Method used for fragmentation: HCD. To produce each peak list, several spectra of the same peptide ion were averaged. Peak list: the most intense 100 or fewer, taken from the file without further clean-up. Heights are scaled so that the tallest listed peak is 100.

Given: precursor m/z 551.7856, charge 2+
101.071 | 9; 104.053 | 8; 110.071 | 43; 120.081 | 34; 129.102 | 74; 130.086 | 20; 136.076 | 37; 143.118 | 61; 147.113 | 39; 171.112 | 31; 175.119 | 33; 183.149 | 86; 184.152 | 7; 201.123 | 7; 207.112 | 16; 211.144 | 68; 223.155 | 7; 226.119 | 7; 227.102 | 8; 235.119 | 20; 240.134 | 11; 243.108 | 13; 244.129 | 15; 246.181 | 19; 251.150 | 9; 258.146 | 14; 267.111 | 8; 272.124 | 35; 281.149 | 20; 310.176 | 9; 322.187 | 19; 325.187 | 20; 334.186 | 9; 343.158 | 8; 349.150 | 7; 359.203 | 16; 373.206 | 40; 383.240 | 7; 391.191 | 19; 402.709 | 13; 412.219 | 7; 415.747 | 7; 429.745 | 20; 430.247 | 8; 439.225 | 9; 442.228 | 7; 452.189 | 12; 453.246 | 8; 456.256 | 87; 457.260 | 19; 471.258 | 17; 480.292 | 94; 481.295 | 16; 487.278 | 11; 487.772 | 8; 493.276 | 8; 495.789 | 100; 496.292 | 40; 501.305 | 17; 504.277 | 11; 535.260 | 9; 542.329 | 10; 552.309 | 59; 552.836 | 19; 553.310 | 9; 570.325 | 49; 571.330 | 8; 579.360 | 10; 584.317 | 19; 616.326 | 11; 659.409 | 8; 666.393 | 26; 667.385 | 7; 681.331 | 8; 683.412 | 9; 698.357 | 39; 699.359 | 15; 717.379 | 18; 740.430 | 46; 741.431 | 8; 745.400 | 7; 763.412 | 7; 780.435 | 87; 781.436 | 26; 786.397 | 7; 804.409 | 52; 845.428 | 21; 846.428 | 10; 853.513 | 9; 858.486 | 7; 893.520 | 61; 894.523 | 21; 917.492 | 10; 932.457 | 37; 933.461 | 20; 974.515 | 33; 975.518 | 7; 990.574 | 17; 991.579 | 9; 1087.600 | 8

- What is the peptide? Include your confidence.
  GLSFNQPPSR, very strong, 99%

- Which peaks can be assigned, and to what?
  y_1 +R 175.119
y_3 +PS 359.203
y_4 +P 456.256
y_5 +Q 584.317
y_6 +N 698.357
y_7 +F 845.428
y_8 +S 932.457
b_2 +GL 171.112
b_3 +S 258.146
y_4-17 439.225
y_6-17 681.331
b_3-18 240.134
a_2 143.118
internal SFN 349.150
imm. Q 101.071
imm. F 120.081
y_4 13C 457.260
y_6 13C 699.359
y_7 13C 846.428
y_8 13C 933.461

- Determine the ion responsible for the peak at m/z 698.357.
  Identity of m/z 698.357: y_6 - the last 6 residues (NQPPSR), charge 1+.